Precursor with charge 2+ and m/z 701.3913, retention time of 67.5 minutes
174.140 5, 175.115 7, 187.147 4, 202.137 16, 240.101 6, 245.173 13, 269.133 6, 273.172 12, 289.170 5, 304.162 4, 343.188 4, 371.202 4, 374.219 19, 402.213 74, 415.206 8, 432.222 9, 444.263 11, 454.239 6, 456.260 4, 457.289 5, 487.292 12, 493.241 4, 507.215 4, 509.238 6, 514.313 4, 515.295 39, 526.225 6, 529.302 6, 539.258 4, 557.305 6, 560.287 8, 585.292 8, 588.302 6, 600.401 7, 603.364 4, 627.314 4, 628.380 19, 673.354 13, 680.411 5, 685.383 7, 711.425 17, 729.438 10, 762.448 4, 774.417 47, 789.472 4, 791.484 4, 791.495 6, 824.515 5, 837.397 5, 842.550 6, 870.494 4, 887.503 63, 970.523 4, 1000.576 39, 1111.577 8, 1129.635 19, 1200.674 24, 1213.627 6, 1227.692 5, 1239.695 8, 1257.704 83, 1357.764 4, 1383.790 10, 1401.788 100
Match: [+144.1021]-GAEILTIQQER
Match probability: 99%
Mods: an iTRAQ 4-plex tag on the N-terminus
Intensity explained: 65%
Cleavages seen: 10 of 10
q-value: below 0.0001
Taxon: Acidithiobacillus ferrooxidans
Precursor neutral mass: 1400.768 Da
Ions assigned: 1401.788 = p+; 402.213 = b3+; 887.503 = y7+; 774.417 = y6+; 1000.576 = y8+; 515.295 = b4+; 1200.674 = y10+; 628.380 = b5+; 374.219 = a3+; 1129.635 = y9+; 711.425 = b6-H2O+; 202.137 = b1+; 245.173 = a2+; 673.354 = y5+; 273.172 = b2+; 444.263 = y7++; 729.438 = b6+; 432.222 = y3+; 560.287 = y4+; 174.140 = a1+; 824.515 = b7-H2O+; 1227.692 = b10+; 304.162 = y2+

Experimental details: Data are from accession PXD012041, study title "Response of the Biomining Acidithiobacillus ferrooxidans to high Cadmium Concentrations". Species: Acidithiobacillus ferrooxidans ATCC 53993. The sample: strain: ATCC 53993; material: cells; itraq mix: control (114), adapted to 100 mM CdSO4 (115), 60 min shock in 75 mM CdSO4 (116). Proteins were cut into peptides with trypsin. Note that the instrument was TripleTOF 5600.